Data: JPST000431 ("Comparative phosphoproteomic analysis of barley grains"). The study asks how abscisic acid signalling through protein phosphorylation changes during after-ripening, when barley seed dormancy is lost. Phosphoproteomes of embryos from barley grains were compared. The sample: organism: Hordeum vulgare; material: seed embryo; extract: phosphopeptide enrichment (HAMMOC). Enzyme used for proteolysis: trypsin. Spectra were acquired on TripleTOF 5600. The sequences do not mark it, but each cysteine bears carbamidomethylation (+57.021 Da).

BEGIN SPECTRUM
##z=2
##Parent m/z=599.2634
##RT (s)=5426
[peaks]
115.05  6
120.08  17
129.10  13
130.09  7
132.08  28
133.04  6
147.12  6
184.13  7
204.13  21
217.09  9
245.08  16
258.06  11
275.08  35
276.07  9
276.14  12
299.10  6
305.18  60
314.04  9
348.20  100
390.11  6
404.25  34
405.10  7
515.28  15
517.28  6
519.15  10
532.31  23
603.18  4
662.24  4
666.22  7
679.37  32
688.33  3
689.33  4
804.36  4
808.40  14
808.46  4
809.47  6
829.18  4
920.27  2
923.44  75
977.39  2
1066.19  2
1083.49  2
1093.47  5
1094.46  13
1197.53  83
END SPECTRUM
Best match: NCDEFQVTGK 99%
Precursor mass error: -0.8 ppm
Neutral mass: 1196.512 Da
Peak annotations: imm F (120.08) | y1-H2O+ (129.10) | y1-NH3+ (130.09) | y2+ (204.13) | internal DE (245.08) | b2-NH3+ (258.06) | b2+ (275.08) | internal FQ (276.14) | y3+ (305.18) | b3+ (390.11) | y4+ (404.25) | internal CDE (405.10) | y5-NH3+ (515.28) | b4+ (519.15) | y5+ (532.31) | b5+ (666.22) | y6+ (679.37) | y8+ (923.44) | b8-NH3+ (977.39) | y9+ (1083.49)